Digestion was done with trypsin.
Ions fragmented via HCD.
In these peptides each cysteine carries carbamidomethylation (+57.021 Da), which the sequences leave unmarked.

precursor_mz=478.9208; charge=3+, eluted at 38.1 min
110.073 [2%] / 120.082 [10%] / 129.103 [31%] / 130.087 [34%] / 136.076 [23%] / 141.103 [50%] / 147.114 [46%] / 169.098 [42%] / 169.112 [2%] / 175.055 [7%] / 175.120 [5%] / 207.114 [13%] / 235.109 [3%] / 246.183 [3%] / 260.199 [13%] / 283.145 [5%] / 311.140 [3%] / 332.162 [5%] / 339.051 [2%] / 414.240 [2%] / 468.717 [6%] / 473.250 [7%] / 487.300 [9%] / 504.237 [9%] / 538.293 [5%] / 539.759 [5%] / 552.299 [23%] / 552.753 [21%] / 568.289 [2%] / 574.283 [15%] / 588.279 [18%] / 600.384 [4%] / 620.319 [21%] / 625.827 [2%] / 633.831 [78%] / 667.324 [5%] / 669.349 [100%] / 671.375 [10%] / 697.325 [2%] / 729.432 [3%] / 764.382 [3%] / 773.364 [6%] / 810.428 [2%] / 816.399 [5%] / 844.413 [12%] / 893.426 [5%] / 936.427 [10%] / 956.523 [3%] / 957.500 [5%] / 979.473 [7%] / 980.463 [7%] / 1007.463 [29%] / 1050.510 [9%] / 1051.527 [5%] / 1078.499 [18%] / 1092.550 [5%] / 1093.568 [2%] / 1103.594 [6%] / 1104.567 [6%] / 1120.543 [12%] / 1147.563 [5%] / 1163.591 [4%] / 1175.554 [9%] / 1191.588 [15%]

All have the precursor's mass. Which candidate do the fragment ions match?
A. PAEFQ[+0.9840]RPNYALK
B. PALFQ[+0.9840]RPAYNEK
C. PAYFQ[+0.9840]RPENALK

C fits best. Matched ions (b and y): 8 for A, 4 for B and 14 for C.

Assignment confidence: 99%
Fragment annotation: F immonium at 120.082, y1-H2O at 129.103, y1-NH3 at 130.087, Y immonium at 136.076, a2 at 141.103, y1 at 147.114, b2 at 169.098, internal AY-CO at 207.114, internal AY at 235.109, y2 at 260.199, internal YF-CO at 283.145, internal YF at 311.140, b3 at 332.162, y7 2+ at 414.240, p-NH3 3+ at 473.250, y9 2+ at 552.299, b10 2+ at 588.279, y10 2+ at 633.831, y11 2+ at 669.349, y6 at 671.375, b6 at 764.382, y8 at 956.523, y9 at 1103.594, a10 at 1147.563, b10 at 1175.554